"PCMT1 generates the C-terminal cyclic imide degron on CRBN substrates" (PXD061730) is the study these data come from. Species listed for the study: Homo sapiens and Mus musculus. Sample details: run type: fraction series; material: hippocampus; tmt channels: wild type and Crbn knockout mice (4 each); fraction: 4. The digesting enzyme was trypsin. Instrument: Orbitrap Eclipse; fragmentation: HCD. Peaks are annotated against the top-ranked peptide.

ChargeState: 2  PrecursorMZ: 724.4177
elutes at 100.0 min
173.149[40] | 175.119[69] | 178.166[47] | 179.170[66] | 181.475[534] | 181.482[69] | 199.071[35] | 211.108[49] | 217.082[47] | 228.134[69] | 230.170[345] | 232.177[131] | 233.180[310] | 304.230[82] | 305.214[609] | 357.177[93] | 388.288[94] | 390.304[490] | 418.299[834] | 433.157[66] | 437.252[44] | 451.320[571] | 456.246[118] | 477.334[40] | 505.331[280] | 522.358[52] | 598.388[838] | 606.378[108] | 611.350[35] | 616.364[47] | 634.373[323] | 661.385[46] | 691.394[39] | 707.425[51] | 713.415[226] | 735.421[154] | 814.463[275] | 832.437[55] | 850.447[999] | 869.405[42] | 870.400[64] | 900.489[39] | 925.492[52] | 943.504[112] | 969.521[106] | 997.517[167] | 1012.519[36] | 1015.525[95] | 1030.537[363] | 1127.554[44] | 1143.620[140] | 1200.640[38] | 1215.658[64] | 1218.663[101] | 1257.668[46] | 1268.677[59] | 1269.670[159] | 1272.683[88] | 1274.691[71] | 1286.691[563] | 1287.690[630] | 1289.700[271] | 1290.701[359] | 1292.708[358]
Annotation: 850.45 b5, 598.39 y2, 418.30 b1, 305.21 whole tag, 451.32 y1, 390.30 a1, 1030.54 y6, 634.37 b3, 505.33 b2, 814.46 y4, 713.42 y3, 997.52 b6, 735.42 b4, 943.50 y5, 606.38 a3, 969.52 a6, 433.16 internal SETD, 832.44 b5-H2O, 925.49 y5-H2O, 707.43 a4, 217.08 internal SE, 616.36 b3-H2O, 477.33 a2, 1012.52 y6-H2O, 199.07 internal SE-H2O
Ranked matches:
#1 (+304.21)-LSETDFK(+304.21) - almost certain
Mods: a TMTpro tag on the N-terminus and a TMTpro tag on K7
Formula: C53[13C]14H108N10[15N]4O20
Share of listed intensity explained: 55%
Cleavages seen: 6 of 6
Order taken from the database: none